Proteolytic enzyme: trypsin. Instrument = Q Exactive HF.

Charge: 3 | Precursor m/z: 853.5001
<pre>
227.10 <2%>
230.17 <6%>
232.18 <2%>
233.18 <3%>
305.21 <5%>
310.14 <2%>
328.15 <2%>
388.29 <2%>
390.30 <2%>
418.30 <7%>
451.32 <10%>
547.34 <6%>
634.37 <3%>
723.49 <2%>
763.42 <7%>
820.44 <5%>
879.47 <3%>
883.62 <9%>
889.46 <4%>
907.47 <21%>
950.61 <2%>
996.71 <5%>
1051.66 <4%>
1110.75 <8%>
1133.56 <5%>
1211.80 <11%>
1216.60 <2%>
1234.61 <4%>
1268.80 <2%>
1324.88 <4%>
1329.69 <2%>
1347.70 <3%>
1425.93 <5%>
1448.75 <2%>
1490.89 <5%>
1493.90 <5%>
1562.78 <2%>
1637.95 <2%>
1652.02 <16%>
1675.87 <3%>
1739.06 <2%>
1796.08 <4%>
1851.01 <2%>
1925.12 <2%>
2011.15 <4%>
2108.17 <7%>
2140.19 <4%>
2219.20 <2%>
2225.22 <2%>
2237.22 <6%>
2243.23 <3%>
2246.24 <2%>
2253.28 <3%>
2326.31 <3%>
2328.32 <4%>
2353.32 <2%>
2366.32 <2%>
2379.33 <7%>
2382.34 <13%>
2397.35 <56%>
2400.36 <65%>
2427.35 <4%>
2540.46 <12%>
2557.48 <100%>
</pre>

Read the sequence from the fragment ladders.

Given a precursor m/z of 853.5001 and a charge of 3+, the neutral mass equals 2557.478 Da.

y ions in order from the C-terminus, measured from water plus a proton (19.018):
y1 451.32: +432.30 = K(+304.21)
y2 883.62: +432.30 = K(+304.21)
y3 996.71: +113.09 = L/I
y4 1110.75: +114.04 = N
y5 1211.80: +101.05 = T
y6 1324.88: +113.08 = L/I
y7 1425.93: +101.05 = T
y9 1652.02: +226.09 = a gap that fits E + P (order open)
y10 1739.06: +87.04 = S
y11 1796.08: +57.02 = G
y12 1925.12: +129.04 = E
Subtract the last y ion from the whole peptide (MH+): 633.37 = unidentified residues

b ladder, read from the N-terminal end, beginning with a proton (1.007):
b1 418.30: +417.29 = L/I with the terminal +304.21
b2 547.34: +129.04 = E
b3 634.37: +87.03 = S
b4 763.42: +129.05 = E
b5 820.44: +57.02 = G
b6 907.47: +87.03 = S
b8 1133.56: +226.09 = a gap that fits E + P (order open)
b9 1234.61: +101.05 = T
b10 1347.70: +113.09 = L/I
b11 1448.75: +101.05 = T
b12 1562.78: +114.03 = N
b13 1675.87: +113.09 = L/I
b14 2108.17: +432.30 = K(+304.21)
From: last b ion; to: whole peptide (MH+ - H2O); difference: 432.31 = K(+304.21)

That gives [TMTpro]-LESEGS(226.09 Da)TLTNLK[TMTpro]K[TMTpro]; these steps do not settle the rest. Any L could be I.

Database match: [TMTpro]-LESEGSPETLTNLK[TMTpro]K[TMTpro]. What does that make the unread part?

The gap of 226.09 is PE, calculated 226.095.
Whole peptide: calculated 2557.478 Da, measured 2557.478.

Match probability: 0.99
Fragment matches: 305.21 cleaved tag | 310.14 PET-H2O internal | 328.15 PET internal | 390.30 a1+ | 418.30 b1+ | 451.32 y1+ | 547.34 b2+ | 634.37 b3+ | 763.42 b4+ | 820.44 b5+ | 879.47 a6+ | 883.62 y2+ | 889.46 b6-H2O+ | 907.47 b6+ | 996.71 y3+ | 1110.75 y4+ | 1133.56 b8+ | 1211.80 y5+ | 1216.60 b9-H2O+ | 1234.61 b9+ | 1324.88 y6+ | 1329.69 b10-H2O+ | 1347.70 b10+ | 1425.93 y7+ | 1448.75 b11+ | 1562.78 b12+ | 1652.02 y9+ | 1675.87 b13+ | 1739.06 y10+ | 1796.08 y11+ | 1925.12 y12+ | 2108.17 b14+